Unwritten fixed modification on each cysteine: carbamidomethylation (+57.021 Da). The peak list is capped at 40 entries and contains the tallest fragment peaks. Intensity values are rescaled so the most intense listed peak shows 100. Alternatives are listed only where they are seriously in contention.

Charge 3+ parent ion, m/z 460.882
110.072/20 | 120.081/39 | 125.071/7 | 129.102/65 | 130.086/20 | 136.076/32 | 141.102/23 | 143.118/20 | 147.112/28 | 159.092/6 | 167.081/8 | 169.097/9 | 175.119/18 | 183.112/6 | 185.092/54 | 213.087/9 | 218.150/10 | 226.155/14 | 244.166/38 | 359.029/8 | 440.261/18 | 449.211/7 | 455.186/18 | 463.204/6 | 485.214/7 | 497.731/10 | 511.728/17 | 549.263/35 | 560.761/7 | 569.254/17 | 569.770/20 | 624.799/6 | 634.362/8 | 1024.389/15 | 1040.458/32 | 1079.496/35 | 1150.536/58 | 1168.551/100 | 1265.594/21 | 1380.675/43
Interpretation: DPASASSLEQLPK with a calcium ion in place of two protons (+37.947 Da) (unlocalised)
Assignment confidence: probable, 90%
Not ruled out: none
Observed mass: 1379.624 Da
Fragment matches: y1-H2O 129.102, y1-NH3 130.086, PA-CO internal 141.102, y1 147.112, PA internal 169.097, a2 185.092, b2 213.087, y2-H2O 226.155, y2 244.166, y10++ 549.263, y12-NH3++ 624.799, b10 1024.389, y10-H2O 1079.496, y11-H2O 1150.536, y11 1168.551, y12 1265.594

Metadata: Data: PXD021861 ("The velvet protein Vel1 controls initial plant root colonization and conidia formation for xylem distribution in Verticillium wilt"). Taxonomy: Verticillium dahliae JR2. Experimental condition: strain: JR2; material: mycelium; medium: potato dextrose medium; time: 72 h growth; extract: GFP-Trap affinity pull-down. The proteins underwent trypsin digestion. Data were collected on Q Exactive HF. These are deconvoluted peaks, so an ion of higher charge, the precursor included, can appear at its 1+ m/z.